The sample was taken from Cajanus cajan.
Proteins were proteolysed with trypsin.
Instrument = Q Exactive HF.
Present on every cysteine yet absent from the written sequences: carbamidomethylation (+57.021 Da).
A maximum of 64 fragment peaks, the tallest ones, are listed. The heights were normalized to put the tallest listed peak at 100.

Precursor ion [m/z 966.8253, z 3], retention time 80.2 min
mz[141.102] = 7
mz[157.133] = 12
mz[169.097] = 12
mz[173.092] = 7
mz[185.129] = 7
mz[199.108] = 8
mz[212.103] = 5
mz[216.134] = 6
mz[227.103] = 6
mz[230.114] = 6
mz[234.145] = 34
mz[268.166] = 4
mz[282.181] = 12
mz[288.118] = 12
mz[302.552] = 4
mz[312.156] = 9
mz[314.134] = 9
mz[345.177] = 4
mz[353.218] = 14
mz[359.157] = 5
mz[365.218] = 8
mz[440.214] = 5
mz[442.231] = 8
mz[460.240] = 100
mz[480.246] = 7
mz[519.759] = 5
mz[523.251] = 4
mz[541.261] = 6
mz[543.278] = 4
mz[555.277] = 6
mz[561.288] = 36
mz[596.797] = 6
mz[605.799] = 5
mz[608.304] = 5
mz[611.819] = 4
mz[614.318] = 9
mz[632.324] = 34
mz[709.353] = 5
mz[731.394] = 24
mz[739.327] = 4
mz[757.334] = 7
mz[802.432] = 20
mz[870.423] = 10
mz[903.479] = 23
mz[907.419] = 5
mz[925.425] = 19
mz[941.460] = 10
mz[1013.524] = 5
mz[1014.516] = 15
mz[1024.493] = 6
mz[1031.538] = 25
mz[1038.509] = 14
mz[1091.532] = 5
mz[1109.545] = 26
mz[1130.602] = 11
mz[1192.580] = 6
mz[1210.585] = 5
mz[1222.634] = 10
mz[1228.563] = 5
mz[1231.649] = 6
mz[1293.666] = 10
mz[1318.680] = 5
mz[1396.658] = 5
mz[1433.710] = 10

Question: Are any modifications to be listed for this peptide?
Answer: Modifications to report: none.

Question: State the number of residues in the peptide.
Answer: 29 amino acid residues.

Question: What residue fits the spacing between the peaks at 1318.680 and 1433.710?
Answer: The peaks are 115.030 apart, matching aspartate (D) with residue mass 115.027.

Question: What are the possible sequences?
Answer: ALPAPVDQTSELATADSTVQTAVATPESK
P(correct): 0.99

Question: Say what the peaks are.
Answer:
m/z 460.240: y4
m/z 561.288: y5
m/z 632.324: y6
m/z 234.145: y2
m/z 1109.545: b11
m/z 1031.538: y10
m/z 731.394: y7
m/z 903.479: y9
m/z 802.432: y8
m/z 1014.516: y10-NH3
m/z 353.218: b4
m/z 288.118: int(TAD)
m/z 282.181: b3
m/z 169.097: int(PA)
m/z 157.133: a2
m/z 1130.602: y11
m/z 1222.634: b12
m/z 1433.710: y14
m/z 1293.666: b13
m/z 614.318: y6-H2O
m/z 312.156: int(PVD)
m/z 314.134: int(PES)
m/z 199.108: int(TP)
m/z 365.218: int(PAPV)
m/z 442.231: y4-H2O
m/z 173.092: y3-H2O(2+)
m/z 185.129: b2
m/z 480.246: int(PAPVD)
m/z 141.102: int(PA-CO)
m/z 541.261: int(PVDQT)
m/z 227.103: int(PE)
m/z 216.134: y2-H2O
m/z 230.114: int(QT)
m/z 1231.649: y12
m/z 212.103: int(QT-H2O)
m/z 1318.680: y13
m/z 608.304: int(PAPVDQ)
m/z 359.157: int(ATAD)
m/z 440.214: int(PVDQ)
m/z 1091.532: b11-H2O
m/z 1013.524: y10-H2O
m/z 543.278: y5-H2O
m/z 345.177: y3-H2O
m/z 268.166: int(APV)

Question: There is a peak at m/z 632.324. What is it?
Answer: That's y6 at m/z 632.324, in other words the last 6 residues (ATPESK), charge 1+.

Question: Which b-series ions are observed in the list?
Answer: b2, b3, b4, b11, b12 and b13.

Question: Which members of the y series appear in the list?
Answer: y2, y4, y5, y6, y7, y8, y9, y10, y11, y12, y13 and y14.

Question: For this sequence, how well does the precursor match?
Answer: Against the calculated m/z of 966.8241, the error is +1.2 ppm.